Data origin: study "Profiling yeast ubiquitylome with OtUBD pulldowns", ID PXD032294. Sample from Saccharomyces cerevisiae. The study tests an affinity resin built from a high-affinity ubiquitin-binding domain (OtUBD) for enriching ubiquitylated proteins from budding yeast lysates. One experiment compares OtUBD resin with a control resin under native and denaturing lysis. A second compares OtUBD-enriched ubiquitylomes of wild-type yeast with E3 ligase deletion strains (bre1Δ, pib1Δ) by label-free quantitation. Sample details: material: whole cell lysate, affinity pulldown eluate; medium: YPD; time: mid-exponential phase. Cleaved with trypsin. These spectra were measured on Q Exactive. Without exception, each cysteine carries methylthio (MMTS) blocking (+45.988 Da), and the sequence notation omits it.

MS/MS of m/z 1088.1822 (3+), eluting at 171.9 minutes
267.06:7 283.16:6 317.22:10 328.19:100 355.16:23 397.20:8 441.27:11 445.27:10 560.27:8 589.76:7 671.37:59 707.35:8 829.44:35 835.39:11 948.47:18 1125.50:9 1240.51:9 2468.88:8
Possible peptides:
* DVLIPLGEYFQIQDDYLDCFGTPEQIGK	very likely, 90%
Formula: C148H220N32O47S2
Monoisotopic mass: 3261.5250 Da
Precursor error: -0.1 ppm
Explained intensity: 81%
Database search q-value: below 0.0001
From protein: Farnesyl pyrophosphate synthase (ERG20, P08524)
Protein positions: 227-254
Species: Saccharomyces cerevisiae
Identified fragments:
317.22  y3
328.19  b3
355.16  internal-PEQ
397.20  internal-PLGE
441.27  b4
445.27  y4
560.27  internal-PLGEY
671.37  y6
829.44  y8
1125.50  y10
1240.51  y11